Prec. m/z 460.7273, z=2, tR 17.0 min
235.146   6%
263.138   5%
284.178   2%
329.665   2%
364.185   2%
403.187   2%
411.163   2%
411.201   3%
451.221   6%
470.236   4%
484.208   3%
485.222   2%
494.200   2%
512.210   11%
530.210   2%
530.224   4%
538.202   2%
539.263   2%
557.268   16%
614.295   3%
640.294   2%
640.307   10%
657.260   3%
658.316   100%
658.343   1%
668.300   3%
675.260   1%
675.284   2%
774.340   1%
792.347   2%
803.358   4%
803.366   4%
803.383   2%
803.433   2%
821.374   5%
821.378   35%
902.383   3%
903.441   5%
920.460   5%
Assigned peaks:
  235.146 a2
  263.138 b2
  329.665 y6²⁺
  364.185 b3
  411.163 int SGEH
  411.201 y7²⁺
  451.221 b4
  470.236 y4
  539.263 y5-H2O
  557.268 y5
  640.307 y6-H2O
  658.316 y6
  774.340 b7
  803.366 y7-H2O
  821.378 y7
Plausible peptides:
#1 VYTSGEHK, 99%
PTMs: none
Chemical formula: C40H61N11O14
Intensity explained: 73%
Measured neutral mass: 919.440 Da

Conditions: Digestion protease: trypsin. Which instrument? timsTOF HT.